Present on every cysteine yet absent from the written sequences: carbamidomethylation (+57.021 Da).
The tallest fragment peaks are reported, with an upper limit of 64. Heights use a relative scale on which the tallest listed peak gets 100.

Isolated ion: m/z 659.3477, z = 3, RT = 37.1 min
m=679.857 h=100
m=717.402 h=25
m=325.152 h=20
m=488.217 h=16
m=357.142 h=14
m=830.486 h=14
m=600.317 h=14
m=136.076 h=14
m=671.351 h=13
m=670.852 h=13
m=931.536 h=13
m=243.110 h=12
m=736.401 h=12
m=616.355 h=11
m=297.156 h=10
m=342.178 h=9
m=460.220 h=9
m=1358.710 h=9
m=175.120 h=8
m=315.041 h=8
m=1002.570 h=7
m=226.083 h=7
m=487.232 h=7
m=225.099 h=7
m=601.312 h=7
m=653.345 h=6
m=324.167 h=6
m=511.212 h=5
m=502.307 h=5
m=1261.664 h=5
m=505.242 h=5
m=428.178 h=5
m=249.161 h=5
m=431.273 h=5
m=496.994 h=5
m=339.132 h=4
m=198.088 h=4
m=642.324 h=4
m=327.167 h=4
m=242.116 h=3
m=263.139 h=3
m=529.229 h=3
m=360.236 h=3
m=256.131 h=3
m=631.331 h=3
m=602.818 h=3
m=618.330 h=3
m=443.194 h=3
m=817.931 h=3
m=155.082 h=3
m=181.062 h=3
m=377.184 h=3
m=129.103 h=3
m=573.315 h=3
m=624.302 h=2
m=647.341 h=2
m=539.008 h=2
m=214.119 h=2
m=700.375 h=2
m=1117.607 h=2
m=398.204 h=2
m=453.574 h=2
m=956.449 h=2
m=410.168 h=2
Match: QNVYIPGSN(+0.98)ATLTNAAGKR 99%
PTMs: deamidation on N9
Calculated mass: 1975.0123 Da
Mass error: +4.5 ppm
Matched intensity: 82%
Cleavages seen: 16 of 18
Residues whose order the peaks leave open: Q1-N2, G17-K18
Labelled peaks:
679.86	y14²⁺
717.40	y7
325.15	b3-NH3
488.22	b4-NH3
357.14	int(PGSN(+0.98))
830.49	y8
600.32	b5-H2O
136.08	immonium Y
671.35	y14-H2O²⁺ iso1
670.85	y14-H2O²⁺
931.54	y9
243.11	b2
736.40	y15²⁺
616.36	y6
342.18	b3
1358.71	y14
175.12	y1
1002.57	y10
226.08	b2-NH3
487.23	b4-H2O
225.10	b2-H2O
653.35	parent-H2O³⁺
324.17	b3-H2O
502.31	y5
1261.66	y13
505.24	b4
428.18	int(PGSN(+0.98)A)
431.27	y4
242.12	int(PGS)
263.14	int(VY)
529.23	int(PGSN(+0.98)AT)
360.24	y3
631.33	y13²⁺
602.82	y12²⁺
618.33	b5
817.93	y16²⁺
155.08	int(PG)
377.18	int(NVY)
214.12	int(NV)
700.38	y7-NH3
1117.61	y11
956.45	b9-H2O

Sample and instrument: Sample species: Homo sapiens. Enzyme: trypsin. Fragmentation = HCD.